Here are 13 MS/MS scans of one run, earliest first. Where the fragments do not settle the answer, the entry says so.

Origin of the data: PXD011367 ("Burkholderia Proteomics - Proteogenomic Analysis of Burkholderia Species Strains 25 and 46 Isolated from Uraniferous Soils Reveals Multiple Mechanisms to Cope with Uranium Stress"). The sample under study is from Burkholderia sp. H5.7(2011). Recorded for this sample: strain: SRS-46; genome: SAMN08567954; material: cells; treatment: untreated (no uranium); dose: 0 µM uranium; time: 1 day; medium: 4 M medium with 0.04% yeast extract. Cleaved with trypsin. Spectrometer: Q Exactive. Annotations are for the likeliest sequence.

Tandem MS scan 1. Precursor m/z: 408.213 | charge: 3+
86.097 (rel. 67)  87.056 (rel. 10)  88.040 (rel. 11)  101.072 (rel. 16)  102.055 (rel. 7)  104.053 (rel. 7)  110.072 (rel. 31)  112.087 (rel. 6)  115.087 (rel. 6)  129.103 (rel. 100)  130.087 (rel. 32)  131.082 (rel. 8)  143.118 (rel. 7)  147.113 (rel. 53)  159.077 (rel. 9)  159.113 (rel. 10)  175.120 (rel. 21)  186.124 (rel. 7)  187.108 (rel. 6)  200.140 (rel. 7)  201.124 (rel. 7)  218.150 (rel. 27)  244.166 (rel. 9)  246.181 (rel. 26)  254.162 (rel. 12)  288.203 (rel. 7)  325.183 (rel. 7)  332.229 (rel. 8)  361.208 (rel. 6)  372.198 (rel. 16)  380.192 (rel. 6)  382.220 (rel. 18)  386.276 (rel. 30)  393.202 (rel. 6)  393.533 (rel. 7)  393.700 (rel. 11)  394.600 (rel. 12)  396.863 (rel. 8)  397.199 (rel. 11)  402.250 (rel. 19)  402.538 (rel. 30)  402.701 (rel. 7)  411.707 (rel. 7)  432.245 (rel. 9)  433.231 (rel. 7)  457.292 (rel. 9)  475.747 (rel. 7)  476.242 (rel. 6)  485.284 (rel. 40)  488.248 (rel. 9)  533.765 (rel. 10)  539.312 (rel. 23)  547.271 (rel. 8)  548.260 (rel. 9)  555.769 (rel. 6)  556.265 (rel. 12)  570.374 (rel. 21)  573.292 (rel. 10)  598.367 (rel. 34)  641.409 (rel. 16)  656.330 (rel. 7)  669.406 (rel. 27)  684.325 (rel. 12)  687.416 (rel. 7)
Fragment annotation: no assignments
Proposed peptides: not identified

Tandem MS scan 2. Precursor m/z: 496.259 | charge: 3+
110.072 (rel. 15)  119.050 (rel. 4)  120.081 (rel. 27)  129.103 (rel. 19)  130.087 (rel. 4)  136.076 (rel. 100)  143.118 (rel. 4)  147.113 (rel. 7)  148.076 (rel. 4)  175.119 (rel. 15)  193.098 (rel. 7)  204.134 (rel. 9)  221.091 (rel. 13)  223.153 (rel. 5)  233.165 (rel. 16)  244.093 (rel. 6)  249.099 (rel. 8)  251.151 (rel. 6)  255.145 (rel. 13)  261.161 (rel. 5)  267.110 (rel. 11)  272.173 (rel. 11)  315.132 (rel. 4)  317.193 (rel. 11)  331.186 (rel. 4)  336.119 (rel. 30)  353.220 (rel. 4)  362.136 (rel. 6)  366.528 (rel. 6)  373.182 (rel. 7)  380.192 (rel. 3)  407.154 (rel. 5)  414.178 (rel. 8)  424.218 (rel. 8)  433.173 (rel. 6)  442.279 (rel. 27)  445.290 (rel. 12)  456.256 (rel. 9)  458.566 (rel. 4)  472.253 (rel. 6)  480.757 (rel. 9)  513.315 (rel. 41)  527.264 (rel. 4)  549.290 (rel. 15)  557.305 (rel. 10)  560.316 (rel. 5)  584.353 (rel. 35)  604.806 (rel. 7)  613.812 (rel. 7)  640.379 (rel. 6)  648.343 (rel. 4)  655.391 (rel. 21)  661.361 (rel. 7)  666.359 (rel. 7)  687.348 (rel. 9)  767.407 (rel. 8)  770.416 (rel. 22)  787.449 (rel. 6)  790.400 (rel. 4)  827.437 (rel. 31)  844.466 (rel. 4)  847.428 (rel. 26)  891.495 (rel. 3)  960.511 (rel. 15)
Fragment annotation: no assignments
Proposed peptides: unknown

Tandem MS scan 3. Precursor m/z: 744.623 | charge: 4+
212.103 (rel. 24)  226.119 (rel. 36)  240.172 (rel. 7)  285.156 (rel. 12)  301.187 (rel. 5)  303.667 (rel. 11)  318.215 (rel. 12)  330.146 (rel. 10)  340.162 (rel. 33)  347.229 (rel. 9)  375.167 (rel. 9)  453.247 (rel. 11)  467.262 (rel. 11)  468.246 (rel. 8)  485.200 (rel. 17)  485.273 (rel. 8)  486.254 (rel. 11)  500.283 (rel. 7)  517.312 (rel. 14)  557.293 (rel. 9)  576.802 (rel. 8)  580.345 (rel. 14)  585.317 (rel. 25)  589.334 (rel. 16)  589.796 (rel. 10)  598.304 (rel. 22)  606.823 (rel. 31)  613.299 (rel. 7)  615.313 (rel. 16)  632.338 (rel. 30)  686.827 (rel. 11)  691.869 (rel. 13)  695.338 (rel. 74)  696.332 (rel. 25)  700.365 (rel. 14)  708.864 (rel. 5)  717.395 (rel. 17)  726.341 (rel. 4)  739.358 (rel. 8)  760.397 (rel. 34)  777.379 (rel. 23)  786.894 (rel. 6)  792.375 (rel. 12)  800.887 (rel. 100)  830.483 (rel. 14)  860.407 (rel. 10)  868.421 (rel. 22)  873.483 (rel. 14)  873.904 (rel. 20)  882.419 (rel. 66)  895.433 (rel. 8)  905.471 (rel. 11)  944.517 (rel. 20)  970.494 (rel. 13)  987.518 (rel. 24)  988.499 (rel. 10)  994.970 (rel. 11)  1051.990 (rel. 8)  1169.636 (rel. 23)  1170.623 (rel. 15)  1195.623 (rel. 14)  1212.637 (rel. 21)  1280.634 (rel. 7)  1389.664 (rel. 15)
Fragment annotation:
318.22	y2 +K(+43.01)K
517.31	y4 +AQ
632.34	y5 +D
760.40	y6 +Q
873.48	y7 +L
987.52	y8 +N
1212.64	y10 +PQ
606.82	y10++
486.25	b4
557.29	b5 +A
777.38	b7 +GY
905.47	b8 +K
453.25	b8++
1389.66	b13
695.34	b13++
800.89	b15++ +PN
882.42	b16++ +Y
994.97	b18++ +PQ
1051.99	b19++ +N
739.36	b20+++ +L
301.19	y2-NH3
500.28	y4-NH3
615.31	y5-NH3
970.49	y8-NH3
1195.62	y10-NH3
598.30	y10-NH3++
468.25	b4-H2O
686.83	b13-NH3++
792.38	b15-NH3++
873.90	b16-NH3++
212.10	internal PN
226.12	internal PQ
340.16	internal PQN
375.17	internal PNY
485.20	internal PSAND
696.33	internal PQNLQD
Proposed peptides:
* KLEDAGYKPSANDPNYPQNLQDAQK(+43.01)K: strong, 90%

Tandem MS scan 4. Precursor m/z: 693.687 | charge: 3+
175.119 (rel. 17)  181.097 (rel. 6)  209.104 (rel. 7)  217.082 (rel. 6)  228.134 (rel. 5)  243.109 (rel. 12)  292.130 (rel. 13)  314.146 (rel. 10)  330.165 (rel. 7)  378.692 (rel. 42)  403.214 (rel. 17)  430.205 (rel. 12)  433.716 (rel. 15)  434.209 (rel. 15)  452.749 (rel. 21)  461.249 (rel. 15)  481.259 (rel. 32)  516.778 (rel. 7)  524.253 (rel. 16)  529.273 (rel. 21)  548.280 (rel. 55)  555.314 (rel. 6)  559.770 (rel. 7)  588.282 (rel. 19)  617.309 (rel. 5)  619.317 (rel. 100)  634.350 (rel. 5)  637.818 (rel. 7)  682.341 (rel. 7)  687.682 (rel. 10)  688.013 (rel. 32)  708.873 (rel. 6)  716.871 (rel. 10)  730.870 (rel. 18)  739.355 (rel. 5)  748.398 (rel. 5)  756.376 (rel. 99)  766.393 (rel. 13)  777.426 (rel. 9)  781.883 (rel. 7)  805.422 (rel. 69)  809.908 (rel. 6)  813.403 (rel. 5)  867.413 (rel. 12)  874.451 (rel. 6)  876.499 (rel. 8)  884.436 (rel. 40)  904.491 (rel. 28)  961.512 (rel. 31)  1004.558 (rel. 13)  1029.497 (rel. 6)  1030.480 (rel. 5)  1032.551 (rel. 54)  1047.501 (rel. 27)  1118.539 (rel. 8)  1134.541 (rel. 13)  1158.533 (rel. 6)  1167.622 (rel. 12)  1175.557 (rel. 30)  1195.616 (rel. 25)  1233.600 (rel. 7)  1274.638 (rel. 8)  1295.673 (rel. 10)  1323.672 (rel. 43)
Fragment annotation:
175.12	y1 +R
461.25	y4 +GTQ
548.28	y5 +S
619.32	y6 +A
756.38	y7 +H
378.69	y7++
884.44	y8 +Q
1047.50	y9 +Y
524.25	y9++
1274.64	y12 +IGG
637.82	y12++
430.21	b3 +RTD(+57.02)
529.27	b4 +V
805.42	b6 +YL
403.21	b6++
1032.55	b9 +IGG
516.78	b9++
1195.62	b10 +Y
1323.67	b11 +Q
730.87	b12++ +H
766.39	b13++ +A
809.91	b14++ +S
739.36	y7-NH3
867.41	y8-NH3
433.72	y8-H2O++
434.21	y8-NH3++
1029.50	y9-H2O
1030.48	y9-NH3
777.43	a6
1004.56	a9
1167.62	a10
1295.67	a11
687.68	parent-H2O+++
688.01	parent-NH3+++
209.10	internal HA
228.13	internal IGG
292.13	internal YQ
Proposed peptides:
* RTD(+57.02)VYLIGGYQHASGTQR: weak, 60%
* (+57.02)-RTDVYLIGGYQHASGTQR: very weak, 10%
Positional isomers that this scan does not fully resolve.

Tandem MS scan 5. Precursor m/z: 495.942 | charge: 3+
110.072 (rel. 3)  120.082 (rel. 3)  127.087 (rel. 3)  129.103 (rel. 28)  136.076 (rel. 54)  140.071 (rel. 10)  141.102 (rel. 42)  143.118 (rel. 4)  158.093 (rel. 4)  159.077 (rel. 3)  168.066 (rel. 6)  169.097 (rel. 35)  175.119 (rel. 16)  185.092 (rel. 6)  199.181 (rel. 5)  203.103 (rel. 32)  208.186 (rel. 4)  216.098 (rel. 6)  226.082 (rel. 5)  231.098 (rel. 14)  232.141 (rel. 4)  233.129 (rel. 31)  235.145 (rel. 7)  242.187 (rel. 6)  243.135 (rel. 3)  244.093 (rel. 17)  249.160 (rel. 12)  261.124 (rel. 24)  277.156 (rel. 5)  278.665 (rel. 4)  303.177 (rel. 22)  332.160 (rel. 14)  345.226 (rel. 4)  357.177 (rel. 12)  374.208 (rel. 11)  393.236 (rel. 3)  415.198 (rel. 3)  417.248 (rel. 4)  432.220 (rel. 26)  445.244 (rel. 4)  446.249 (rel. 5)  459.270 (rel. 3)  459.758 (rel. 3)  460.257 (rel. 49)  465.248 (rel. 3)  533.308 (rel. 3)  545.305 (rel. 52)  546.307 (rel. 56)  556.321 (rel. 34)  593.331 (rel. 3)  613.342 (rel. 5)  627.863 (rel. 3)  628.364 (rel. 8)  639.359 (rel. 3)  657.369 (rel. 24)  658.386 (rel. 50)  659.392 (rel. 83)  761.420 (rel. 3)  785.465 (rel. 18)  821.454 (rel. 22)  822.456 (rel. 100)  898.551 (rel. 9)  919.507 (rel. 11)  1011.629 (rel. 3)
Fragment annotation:
175.12	y1 +R
232.14	y2 +G
345.23	y3 +L
459.27	y4 +N
556.32	y5 +P
278.67	y5++
657.37	y6 +T
785.47	y7 +K
393.24	y7++
898.55	y8 +L
1011.63	y9 +L
627.86	y11++ +NE
231.10	b2 +TE
465.25	b8++
158.09	y1-NH3
639.36	y6-H2O
203.10	a2
628.36	y11++ iso1
Proposed peptides:
* TENELLKTPNLGR isolated at M+1: very strong, 98%

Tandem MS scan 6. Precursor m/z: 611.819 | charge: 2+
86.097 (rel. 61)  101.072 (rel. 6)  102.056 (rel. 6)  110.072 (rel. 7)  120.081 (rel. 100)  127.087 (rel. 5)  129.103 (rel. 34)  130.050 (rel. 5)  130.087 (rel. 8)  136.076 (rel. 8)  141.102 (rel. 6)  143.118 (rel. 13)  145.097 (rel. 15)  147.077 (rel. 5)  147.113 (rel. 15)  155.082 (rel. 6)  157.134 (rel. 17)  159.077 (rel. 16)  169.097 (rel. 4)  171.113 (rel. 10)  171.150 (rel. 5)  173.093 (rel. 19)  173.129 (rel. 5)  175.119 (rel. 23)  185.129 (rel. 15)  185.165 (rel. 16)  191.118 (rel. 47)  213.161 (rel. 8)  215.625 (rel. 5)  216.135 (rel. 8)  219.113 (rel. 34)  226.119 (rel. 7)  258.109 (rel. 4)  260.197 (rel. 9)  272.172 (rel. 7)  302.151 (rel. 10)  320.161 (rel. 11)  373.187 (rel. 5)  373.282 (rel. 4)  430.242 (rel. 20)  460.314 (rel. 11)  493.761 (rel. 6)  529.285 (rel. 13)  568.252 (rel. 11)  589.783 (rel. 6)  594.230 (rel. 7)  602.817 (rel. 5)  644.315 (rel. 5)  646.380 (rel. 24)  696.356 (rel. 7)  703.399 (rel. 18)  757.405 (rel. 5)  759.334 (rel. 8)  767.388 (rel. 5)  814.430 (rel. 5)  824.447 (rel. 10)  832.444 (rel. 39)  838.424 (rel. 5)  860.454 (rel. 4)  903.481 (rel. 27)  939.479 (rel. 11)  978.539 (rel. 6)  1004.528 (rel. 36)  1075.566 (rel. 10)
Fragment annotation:
147.11	y1 +K
260.20	y2 +L
373.28	y3 +L
460.31	y4 +S
646.38	y5 +E(+57.02)
703.40	y6 +G
832.44	y7 +E
903.48	y8 +A
1004.53	y9 +T
1075.57	y10 +A
219.11	b2 +FA
320.16	b3 +T
129.10	y1-H2O
130.09	y1-NH3
814.43	y7-H2O
493.76	y9-H2O++
529.29	y10-H2O++
302.15	b3-H2O
373.19	b4-H2O
191.12	a2
602.82	parent-H2O++
145.10	internal AT-CO
155.08	internal AT-H2O
173.09	internal AT
258.11	internal AEG
86.10	Imm-L/I
102.06	Imm-E
120.08	Imm-F
Proposed peptides:
* FATAEGE(+57.02)SLLK: moderate, 65%
* FATAE(+57.02)GESLLK: very weak, 10%
Positional isomers that this scan does not fully resolve.

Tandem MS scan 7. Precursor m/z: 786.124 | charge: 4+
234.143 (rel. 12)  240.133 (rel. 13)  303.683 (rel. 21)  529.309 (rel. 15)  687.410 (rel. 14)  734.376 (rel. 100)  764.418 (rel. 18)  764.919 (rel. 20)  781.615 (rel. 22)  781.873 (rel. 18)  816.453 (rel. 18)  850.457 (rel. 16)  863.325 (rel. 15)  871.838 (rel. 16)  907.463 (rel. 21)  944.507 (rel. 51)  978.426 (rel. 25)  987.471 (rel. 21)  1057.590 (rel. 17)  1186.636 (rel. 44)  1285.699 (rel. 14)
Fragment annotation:
234.14	y2 +SK
687.41	y6
816.45	y7 +E
944.51	y8 +Q
1057.59	y9 +I
1186.64	y10 +E
1285.70	y11 +V
907.46	y16++
987.47	y17++ +C(+57.02)
871.84	b15++
863.33	b15-NH3++
781.62	parent-NH3++++
781.87	parent-NH3++++ iso1
Proposed peptides:
* KYHAHDEANTC(+57.02)NEGDLVEIQETRPVSK isolated at M+1: strong, 85%
Protein: Small ribosomal subunit protein uS17 (rpsQ, A0A2S8IPS7)

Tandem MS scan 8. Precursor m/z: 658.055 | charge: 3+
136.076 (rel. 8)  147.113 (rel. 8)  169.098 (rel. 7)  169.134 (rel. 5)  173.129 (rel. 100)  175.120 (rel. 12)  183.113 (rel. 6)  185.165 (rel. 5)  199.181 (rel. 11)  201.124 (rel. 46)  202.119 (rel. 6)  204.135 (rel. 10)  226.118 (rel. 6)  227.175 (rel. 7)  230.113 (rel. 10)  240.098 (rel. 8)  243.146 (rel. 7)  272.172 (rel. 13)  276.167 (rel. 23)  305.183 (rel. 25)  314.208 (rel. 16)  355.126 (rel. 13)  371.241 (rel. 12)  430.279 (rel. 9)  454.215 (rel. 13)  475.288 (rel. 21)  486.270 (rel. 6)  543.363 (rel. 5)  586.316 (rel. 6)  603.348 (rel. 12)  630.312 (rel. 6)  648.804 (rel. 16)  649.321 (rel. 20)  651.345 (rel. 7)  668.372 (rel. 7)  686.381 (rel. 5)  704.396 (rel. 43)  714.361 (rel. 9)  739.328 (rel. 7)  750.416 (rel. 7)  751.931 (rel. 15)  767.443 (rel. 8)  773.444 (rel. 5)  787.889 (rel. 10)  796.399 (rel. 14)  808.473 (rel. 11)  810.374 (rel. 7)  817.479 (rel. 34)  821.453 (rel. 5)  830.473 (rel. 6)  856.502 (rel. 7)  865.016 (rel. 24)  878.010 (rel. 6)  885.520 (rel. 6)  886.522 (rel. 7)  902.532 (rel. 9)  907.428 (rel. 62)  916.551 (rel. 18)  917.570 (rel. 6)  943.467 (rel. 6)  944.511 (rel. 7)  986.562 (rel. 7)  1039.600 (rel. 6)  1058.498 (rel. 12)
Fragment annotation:
147.11	y1 +K
204.14	y2 +G
305.18	y3 +T
475.29	y5 +GI
603.35	y6 +Q
704.40	y7 +T
817.48	y8 +I
916.55	y9 +V
773.44	y14++
886.52	y16++ +LI
201.12	b2 +SI
314.21	b3 +L
586.32	y6-NH3
686.38	y7-H2O
878.01	y16-NH3++
183.11	b2-H2O
173.13	a2
199.18	internal IL-CO
202.12	internal TQ-CO
227.18	internal IL
230.11	internal TQ
243.15	internal NK
Proposed peptides:
* SILINKDTK(+43.01)VITQGITGK: moderate, 65%
* SILINK(+43.01)DTKVITQGITGK: very weak, 25%
Positional isomers that this scan does not fully resolve.

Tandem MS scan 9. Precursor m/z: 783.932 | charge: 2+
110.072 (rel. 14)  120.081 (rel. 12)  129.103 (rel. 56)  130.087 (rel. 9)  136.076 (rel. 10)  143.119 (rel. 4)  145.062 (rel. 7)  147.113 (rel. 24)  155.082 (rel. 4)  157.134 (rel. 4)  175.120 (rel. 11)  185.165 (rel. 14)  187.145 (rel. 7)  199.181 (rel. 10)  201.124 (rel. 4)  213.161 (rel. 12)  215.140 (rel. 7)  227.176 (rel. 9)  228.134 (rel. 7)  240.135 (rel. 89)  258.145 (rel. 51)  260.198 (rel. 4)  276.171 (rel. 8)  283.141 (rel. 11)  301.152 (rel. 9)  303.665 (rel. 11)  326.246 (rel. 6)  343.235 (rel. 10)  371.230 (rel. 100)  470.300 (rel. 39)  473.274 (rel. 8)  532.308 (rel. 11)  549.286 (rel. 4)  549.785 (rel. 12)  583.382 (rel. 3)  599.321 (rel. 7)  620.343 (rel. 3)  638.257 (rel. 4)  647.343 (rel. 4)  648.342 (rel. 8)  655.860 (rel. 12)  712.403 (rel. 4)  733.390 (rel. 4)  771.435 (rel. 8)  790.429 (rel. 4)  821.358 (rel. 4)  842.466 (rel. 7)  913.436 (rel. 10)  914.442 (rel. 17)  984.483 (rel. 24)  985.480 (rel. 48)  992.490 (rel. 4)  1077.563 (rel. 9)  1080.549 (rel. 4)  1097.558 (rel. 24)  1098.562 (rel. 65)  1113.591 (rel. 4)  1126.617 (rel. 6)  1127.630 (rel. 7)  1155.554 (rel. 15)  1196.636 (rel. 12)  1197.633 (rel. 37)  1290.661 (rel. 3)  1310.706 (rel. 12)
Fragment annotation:
147.11	y1 +K
260.20	y2 +I
532.31	y5 +NAS
647.34	y6 +D
913.44	y8 +EH
984.48	y9 +A
1097.56	y10 +I
549.29	y10++
1196.64	y11 +V
145.06	b1 +(+43.01)-T
258.15	b2 +I
371.23	b3 +L
470.30	b4 +V
583.38	b5 +I
129.10	y1-H2O
130.09	y1-NH3
1080.55	y10-NH3
240.14	b2-H2O
343.24	a3
185.17	internal LV-CO
199.18	internal IL-CO
201.12	internal SI
213.16	internal LV
227.18	internal IL
326.25	internal ILV
110.07	Imm-H
Proposed peptides:
* (+43.01)-TILVIAEHDNASIK: weak, 45%
* (+43.01)-TILVIAEHDNASLK: weak, 45%
The sequence fits with Ile and with Leu.

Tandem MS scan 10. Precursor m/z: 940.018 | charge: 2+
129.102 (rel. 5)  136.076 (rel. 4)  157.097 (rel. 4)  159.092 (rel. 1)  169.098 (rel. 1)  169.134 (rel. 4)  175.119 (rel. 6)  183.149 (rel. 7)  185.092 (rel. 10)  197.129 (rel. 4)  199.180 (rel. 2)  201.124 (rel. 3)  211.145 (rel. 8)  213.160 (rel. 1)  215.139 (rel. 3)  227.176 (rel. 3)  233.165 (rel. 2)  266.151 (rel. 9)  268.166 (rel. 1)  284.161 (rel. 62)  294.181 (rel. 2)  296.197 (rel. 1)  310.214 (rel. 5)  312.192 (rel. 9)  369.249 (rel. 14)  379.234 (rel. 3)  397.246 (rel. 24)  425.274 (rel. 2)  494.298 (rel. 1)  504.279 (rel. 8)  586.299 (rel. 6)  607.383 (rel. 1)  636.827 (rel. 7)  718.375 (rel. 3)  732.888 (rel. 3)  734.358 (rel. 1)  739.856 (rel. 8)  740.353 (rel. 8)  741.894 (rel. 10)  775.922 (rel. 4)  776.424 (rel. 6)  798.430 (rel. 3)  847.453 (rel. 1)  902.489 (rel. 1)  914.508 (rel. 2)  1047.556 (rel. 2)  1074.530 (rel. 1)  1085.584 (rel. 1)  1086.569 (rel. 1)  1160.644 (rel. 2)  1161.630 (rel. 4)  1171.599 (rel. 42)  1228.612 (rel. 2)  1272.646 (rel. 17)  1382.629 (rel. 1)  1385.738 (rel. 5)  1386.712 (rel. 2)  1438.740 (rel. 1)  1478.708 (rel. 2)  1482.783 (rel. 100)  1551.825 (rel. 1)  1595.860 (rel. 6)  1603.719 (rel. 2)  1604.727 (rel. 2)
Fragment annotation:
175.12	y1 +R
504.28	y4 +ETV
718.38	y6 +VD
902.49	y8 +AI
1171.60	y10 +PD(+57.02)
586.30	y10++
1272.65	y11 +T
636.83	y11++
1385.74	y12 +I
1482.78	y13 +P
741.89	y13++
1595.86	y14 +L
798.43	y14++
185.09	b2 +SP
284.16	b3 +V
397.25	b4 +L
494.30	b5 +P
607.38	b6 +I
732.89	y13-H2O++
266.15	b3-H2O
379.23	b4-H2O
157.10	a2
369.25	a4
169.13	internal PV-CO
183.15	internal LP-CO
197.13	internal PV
201.12	internal TV
211.15	internal LP
213.16	internal VL
215.14	internal IT
294.18	internal PIT-H2O
310.21	internal PVL
312.19	internal PIT
425.27	internal LPIT
Proposed peptides:
* SPVLPITPD(+57.02)AIVDETVR: moderate, 75%

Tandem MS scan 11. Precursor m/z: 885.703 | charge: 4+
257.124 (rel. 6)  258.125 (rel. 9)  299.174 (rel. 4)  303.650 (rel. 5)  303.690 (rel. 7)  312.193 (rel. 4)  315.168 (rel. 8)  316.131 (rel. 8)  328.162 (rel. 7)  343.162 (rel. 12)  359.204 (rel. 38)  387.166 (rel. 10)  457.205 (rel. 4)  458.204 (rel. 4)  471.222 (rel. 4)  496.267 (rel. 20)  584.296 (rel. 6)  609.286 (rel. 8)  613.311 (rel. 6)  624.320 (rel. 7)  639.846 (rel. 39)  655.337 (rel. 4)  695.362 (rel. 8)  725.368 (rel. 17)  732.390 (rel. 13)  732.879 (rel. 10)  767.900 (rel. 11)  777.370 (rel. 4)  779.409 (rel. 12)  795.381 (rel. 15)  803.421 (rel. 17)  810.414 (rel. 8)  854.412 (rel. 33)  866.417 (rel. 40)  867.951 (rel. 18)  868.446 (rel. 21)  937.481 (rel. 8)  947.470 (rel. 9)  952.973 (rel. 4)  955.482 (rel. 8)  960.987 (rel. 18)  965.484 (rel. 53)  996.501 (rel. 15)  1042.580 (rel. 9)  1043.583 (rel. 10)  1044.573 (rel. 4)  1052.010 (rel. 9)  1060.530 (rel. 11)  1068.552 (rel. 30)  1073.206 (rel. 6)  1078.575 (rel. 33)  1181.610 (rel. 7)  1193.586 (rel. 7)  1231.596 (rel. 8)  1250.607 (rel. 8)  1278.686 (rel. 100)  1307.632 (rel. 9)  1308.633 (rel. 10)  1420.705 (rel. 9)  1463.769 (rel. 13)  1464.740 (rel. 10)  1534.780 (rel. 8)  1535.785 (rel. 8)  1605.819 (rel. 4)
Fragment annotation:
996.50	y8
1307.63	y11 +PVD
1420.71	y12 +I
1534.78	y13 +N
767.90	y13++
960.99	y17++
1193.59	y10-NH3
584.30	b11-NH3++
937.48	b18-H2O++
1535.79	b28-NH3++
1308.63	y11 iso1
Proposed peptides:
* GMIERN(+0.98)AGRVVFISSESGLNIPVDMIHYGFTK isolated at M+1: very weak, 25%
* GMIERNAGRVVFISSESGLNIPVDMIHYGFTK isolated at M+2: very weak, 10%
A deamidated peptide is hard to tell from a heavier isotope of the unmodified one.

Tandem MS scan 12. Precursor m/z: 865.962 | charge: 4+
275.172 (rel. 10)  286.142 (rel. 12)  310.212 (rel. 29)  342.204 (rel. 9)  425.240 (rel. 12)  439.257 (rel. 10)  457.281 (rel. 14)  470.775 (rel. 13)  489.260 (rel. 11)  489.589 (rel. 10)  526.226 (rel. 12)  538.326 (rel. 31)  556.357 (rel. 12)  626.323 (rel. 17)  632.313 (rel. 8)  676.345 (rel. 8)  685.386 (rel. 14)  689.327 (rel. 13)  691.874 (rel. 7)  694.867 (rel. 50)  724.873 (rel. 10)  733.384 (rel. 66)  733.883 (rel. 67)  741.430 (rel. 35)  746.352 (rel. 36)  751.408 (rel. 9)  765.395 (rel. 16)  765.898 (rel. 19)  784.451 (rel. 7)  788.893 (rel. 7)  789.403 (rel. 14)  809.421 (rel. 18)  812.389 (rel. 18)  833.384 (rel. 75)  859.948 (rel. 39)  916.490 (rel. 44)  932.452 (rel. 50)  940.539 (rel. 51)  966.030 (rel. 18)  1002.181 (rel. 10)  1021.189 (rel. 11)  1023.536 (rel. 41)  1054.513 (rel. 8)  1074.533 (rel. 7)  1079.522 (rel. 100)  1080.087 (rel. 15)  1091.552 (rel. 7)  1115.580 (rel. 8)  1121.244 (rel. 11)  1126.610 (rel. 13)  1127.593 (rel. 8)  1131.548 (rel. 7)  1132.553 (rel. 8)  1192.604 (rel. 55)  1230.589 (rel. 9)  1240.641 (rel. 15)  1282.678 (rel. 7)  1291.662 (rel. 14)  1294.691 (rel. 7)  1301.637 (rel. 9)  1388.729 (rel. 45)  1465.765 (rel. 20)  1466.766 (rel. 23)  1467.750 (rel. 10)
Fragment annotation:
940.54	y8
470.78	y8++
1126.61	y10 +GE
1240.64	y11 +N
1465.77	y13 +PQ
733.38	y13++
489.26	y13+++
676.35	y12-NH3++
724.87	y13-NH3++
788.89	y14-H2O++
789.40	y14-NH3++
733.88	y13++ iso1
1466.77	y13 iso1
Proposed peptides:
* VTGPLVTSMLVNEFVYLEPQNGEPTFHALVR isolated at M+3: weak, 55%

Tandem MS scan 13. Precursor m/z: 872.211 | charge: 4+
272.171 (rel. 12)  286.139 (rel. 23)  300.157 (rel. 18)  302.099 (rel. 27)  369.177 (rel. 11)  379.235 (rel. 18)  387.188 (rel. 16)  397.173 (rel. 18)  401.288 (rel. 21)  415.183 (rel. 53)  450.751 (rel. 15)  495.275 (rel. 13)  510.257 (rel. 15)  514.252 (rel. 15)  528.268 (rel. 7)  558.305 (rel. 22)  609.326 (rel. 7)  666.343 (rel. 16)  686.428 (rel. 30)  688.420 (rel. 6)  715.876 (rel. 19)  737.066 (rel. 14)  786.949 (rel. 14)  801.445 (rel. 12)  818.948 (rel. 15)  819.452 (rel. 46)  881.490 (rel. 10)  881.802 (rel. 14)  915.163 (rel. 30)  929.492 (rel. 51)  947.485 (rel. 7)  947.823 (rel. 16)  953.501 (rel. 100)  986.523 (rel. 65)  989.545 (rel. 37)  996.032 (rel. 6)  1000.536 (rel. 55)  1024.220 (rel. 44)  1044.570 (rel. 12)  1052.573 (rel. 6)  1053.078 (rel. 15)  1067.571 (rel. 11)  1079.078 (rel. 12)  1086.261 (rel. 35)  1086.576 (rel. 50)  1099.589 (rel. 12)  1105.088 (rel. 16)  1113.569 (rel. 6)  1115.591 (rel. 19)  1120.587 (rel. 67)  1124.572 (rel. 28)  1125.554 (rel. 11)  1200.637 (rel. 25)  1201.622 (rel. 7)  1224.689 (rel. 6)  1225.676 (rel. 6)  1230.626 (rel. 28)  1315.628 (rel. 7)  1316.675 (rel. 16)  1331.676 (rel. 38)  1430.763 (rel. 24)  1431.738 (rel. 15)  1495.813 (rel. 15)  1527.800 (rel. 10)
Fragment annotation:
401.29	y3 +IIR
686.43	y6 +GLD
801.45	y7 +D
1115.59	y10 +KDA
558.31	y10++
1230.63	y11 +D
1331.68	y12 +T
666.34	y12++
1430.76	y13 +V
715.88	y13++
1079.08	y20++
915.16	y26+++
953.50	y27+++ +D
986.52	y28+++ +V
1024.22	y29+++ +L
1124.57	y32+++ +DGE
286.14	b3 +LDG
415.18	b4 +E
528.27	b5 +L
397.17	b4-H2O
510.26	b5-H2O
609.33	b6-H2O
387.19	a4
300.16	internal GEL
302.10	internal DGE
Proposed peptides:
* LDGELVDTSAVIDRDASLAIVTDKDADGLDIIR isolated at M+1: strong, 90%